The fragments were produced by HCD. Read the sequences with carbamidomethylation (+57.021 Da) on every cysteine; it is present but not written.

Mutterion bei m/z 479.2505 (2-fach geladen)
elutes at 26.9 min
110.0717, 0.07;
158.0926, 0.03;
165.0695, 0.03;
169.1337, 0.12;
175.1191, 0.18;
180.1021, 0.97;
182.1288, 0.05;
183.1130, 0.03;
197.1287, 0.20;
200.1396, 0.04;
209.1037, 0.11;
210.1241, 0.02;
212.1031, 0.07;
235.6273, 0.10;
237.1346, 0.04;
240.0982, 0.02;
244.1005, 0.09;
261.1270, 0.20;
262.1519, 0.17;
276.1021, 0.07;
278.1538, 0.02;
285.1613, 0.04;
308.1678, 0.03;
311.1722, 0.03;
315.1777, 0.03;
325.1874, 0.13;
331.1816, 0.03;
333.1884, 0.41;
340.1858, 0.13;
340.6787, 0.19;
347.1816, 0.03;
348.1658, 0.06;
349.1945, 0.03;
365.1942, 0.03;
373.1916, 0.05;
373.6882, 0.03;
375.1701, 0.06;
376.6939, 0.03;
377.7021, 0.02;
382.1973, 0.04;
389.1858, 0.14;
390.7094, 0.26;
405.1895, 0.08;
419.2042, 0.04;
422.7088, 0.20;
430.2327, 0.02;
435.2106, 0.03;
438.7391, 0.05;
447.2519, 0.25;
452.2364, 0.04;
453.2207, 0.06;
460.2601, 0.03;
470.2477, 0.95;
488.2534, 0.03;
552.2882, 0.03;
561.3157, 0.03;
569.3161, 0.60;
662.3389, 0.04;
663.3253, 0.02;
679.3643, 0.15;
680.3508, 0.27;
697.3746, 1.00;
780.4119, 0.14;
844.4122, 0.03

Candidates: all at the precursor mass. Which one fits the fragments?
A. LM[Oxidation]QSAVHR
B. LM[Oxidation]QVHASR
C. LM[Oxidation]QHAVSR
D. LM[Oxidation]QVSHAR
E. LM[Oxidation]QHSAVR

Final answer: B, LM[Oxidation]QVHASR. Count the b and y ions that match: 9 for A, 14 for B, 10 for C, 12 for D and 9 for E.

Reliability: secure, 99%
Identified fragments:
m/z 175.1191: y1 +R
m/z 262.1519: y2 +S
m/z 333.1884: y3 +A
m/z 470.2477: y4 +H
m/z 235.6273: y4^2+
m/z 569.3161: y5 +V
m/z 285.1613: y5^2+
m/z 697.3746: y6 +Q
m/z 349.1945: y6^2+
m/z 844.4122: y7 +M[Oxidation]
m/z 422.7088: y7^2+
m/z 261.1270: b2 +LM[Oxidation]
m/z 389.1858: b3 +Q
m/z 488.2534: b4 +V
m/z 158.0926: y1-17
m/z 315.1777: y3-18
m/z 452.2364: y4-18
m/z 453.2207: y4-17
m/z 552.2882: y5-17
m/z 679.3643: y6-18
m/z 680.3508: y6-17
m/z 340.1858: y6-18^2+
m/z 340.6787: y6-17^2+
m/z 780.4119: y7-64
m/z 390.7094: y7-64^2+
m/z 197.1287: b2-64
m/z 325.1874: b3-64
m/z 561.3157: b5-64
m/z 460.2601: a4
m/z 447.2519: p-64^2+
m/z 209.1037: HA internal
m/z 237.1346: VH internal
m/z 276.1021: M[Oxidation]Q internal
m/z 365.1942: QVH internal
m/z 375.1701: M[Oxidation]QV internal
m/z 110.0717: immonium H